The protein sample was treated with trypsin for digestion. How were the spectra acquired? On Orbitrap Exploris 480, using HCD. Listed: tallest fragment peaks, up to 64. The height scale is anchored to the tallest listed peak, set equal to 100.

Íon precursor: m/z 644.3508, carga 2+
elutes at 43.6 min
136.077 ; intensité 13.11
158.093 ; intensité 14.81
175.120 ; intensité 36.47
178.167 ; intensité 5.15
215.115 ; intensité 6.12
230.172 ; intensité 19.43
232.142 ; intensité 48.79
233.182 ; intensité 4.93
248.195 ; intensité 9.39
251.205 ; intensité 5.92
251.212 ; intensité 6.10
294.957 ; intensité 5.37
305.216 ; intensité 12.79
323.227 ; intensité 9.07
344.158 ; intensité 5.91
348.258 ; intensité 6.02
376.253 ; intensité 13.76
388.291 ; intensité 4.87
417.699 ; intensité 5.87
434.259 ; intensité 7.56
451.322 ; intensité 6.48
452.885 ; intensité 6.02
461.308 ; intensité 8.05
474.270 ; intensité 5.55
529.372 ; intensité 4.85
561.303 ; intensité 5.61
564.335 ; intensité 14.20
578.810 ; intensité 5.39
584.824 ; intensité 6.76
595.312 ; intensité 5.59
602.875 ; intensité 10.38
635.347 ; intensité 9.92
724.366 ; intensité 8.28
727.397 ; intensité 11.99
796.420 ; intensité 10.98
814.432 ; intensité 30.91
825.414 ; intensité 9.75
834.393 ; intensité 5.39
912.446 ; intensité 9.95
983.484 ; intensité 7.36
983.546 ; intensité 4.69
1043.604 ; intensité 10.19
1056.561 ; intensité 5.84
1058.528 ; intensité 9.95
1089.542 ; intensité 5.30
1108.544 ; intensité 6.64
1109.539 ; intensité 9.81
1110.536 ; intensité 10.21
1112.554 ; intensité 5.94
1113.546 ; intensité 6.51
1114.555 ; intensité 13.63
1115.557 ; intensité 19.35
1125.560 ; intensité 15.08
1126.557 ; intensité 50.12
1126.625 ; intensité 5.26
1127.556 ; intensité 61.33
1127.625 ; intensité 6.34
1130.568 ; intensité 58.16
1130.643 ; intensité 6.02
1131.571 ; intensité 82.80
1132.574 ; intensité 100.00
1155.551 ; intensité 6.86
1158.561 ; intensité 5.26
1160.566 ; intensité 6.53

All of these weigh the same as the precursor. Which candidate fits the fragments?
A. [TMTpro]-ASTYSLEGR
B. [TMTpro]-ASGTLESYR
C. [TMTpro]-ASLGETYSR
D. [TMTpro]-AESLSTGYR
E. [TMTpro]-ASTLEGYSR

(A)
Matched ions (b and y): 12 for A, 4 for B, 4 for C, 3 for D and 6 for E.

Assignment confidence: near certain
Peak assignments: 232.142 -> y2, 175.120 -> y1, 814.432 -> b5, 158.093 -> y1-17, 564.335 -> b3, 376.253 -> b1, 136.077 -> Imm-Y, 305.216 -> whole tag, 727.397 -> b4, 796.420 -> b5-18, 912.446 -> y8, 635.347 -> precursor-18^2, 825.414 -> y7, 724.366 -> y6, 215.115 -> y2-17, 348.258 -> a1, 344.158 -> y3-17, 1056.561 -> b7, 561.303 -> y5, 474.270 -> y4